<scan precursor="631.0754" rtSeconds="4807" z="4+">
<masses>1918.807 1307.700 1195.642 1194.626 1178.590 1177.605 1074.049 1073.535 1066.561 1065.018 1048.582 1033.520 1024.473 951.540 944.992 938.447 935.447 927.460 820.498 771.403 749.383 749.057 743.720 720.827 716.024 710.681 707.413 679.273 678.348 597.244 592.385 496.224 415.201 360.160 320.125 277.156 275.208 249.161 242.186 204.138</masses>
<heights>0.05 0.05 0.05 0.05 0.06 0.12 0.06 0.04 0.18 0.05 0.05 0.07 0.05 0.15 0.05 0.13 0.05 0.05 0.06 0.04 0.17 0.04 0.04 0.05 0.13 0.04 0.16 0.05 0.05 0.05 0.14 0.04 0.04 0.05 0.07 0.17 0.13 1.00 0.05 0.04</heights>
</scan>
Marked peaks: 275.208 [y2]; 592.385 [y5]; 707.413 [y6]; 820.498 [y7]; 951.540 [y8]; 1066.561 [y9]; 1194.626 [y10]; 1307.700 [y11]; 1073.535 [y19 2+]; 716.024 [y19 3+]; 749.057 [y20 3+]; 277.156 [b2]; 1177.605 [y10-NH3]; 1065.018 [y19-NH3 2+]; 249.161 [a2]; 242.186 [internal KL]; 320.125 [internal DGF]; 360.160 [internal DML]
Proposed peptide: YIVN(+0.98)GSHEANKLQDMLDGFIKK
Estimated confidence: 0.75
Not ruled out: YIVNGSHEAN(+0.98)KLQDMLDGFIKK - 0.10
Taxon: Homo sapiens
Measured neutral mass: 2520.272 Da

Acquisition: Biological source: Homo sapiens. Sample conditions: material: cultured colon cancer cells; method: Q Exactive LC-MS/MS. Digestion was done with trypsin. Fragmentation: HCD.